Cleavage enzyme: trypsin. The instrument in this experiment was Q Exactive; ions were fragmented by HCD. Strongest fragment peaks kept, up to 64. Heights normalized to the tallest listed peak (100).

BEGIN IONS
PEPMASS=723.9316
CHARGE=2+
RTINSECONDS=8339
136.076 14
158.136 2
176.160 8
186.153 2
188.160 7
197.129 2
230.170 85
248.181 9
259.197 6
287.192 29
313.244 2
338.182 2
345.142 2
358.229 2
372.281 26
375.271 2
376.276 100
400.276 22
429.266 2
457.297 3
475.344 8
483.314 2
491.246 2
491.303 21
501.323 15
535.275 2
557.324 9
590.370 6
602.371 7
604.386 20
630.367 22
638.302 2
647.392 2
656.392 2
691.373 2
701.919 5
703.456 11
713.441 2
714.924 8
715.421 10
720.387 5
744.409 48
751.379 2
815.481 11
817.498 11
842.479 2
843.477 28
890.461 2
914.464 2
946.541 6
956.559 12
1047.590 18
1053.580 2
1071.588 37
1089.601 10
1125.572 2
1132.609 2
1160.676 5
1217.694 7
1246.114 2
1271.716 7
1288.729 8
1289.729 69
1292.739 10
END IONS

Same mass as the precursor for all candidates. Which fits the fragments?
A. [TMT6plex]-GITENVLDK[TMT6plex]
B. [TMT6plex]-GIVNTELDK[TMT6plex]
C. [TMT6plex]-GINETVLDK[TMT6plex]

Option: A; peptide: [TMT6plex]-GITENVLDK[TMT6plex].

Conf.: 0.99
Annotation:
376.28,y1
491.30,y2
604.39,y3
703.46,y4
817.50,y5
946.54,y6
1047.59,y7
1160.68,y8
287.19,b1
400.28,b2
501.32,b3
630.37,b4
744.41,b5
843.48,b6
956.56,b7
1071.59,b8
483.31,b3-H2O
1053.58,b8-H2O
259.20,a1
372.28,a2
602.37,a4
815.48,a6
714.92,precursor-H2O++
715.42,precursor-NH3++
345.14,internal TEN
230.17,tag ion